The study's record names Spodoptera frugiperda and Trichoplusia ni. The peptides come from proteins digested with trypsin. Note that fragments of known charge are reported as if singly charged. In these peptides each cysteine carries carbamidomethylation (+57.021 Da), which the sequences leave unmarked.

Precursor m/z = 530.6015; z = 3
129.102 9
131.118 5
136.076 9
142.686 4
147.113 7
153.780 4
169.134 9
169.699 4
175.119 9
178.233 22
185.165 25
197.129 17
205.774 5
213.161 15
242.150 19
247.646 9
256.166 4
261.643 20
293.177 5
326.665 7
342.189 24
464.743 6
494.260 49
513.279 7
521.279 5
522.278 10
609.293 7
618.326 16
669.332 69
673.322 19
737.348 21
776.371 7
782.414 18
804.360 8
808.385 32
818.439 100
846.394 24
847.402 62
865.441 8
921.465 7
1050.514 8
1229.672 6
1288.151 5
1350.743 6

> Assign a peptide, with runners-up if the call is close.
RANPTELAQDPSYK (prob. 0.99)

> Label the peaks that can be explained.
ion	m/z
b6	669.332
y4	494.260
y7	808.385
b3	342.189
y6	737.348
b5-H2O²⁺	261.643
y12-NH3²⁺	673.322
b7	782.414
b5-H2O	522.278
y1-H2O	129.102
immonium Y	136.076
y9	1050.514
y1	147.113
y5	609.293
y8	921.465